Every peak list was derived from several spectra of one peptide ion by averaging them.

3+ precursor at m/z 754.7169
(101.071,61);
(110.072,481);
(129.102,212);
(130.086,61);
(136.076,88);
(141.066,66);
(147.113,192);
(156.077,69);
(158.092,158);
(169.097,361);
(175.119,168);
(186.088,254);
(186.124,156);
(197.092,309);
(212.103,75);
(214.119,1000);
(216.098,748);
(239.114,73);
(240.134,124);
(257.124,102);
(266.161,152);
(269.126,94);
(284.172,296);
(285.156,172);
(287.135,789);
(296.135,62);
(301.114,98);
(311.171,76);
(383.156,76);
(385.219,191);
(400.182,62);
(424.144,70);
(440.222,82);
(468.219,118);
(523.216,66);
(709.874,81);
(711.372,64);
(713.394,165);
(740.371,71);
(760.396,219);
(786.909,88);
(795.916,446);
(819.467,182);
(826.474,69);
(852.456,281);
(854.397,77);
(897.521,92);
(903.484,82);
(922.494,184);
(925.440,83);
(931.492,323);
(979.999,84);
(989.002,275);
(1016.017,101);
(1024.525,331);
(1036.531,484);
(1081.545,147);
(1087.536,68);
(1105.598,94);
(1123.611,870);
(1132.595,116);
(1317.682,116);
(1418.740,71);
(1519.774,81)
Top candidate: VN(+0.98)ADGTLATTGHPEALGSALTHK
Probability correct: 0.99
Close rivals: none close
Formula: C96H156N28O35; Matched intensity: 55%; Species: Escherichia coli; Residues the ladder does not order: V1-N2, G5-T6, G11-H12, P13-E14, G17-L20
Fragment ions: y(1) (147.113) | y(2) (284.172) | y(3) (385.219) | y(7) (713.394) | y(8) (826.474) | y(9) (897.521) | y(11) (1123.611) | y(13) (1317.682) | y(14) (1418.740) | y(14)(2+) (709.874) | y(15) (1519.774) | y(15)(2+) (760.396) | y(16)(2+) (795.916) | y(17)(2+) (852.456) | y(19)(2+) (931.492) | y(20)(2+) (989.002) | y(21)(2+) (1024.525) | y(1)-H2O (129.102) | y(1)-NH3 (130.086) | y(2)-H2O (266.161) | y(11)-H2O (1105.598) | y(16)-H2O(2+) (786.909) | y(19)-H2O(2+) (922.494) | y(20)-H2O(2+) (979.999) | y(21)-NH3(2+) (1016.017) | b(2)-H2O (197.092) | b(4)-H2O (383.156) | internal GSA (216.098) | internal TH (239.114) | internal TGH (296.135) | imm(H) (110.072)

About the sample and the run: Taxon: Escherichia coli. Precursors were fragmented using HCD.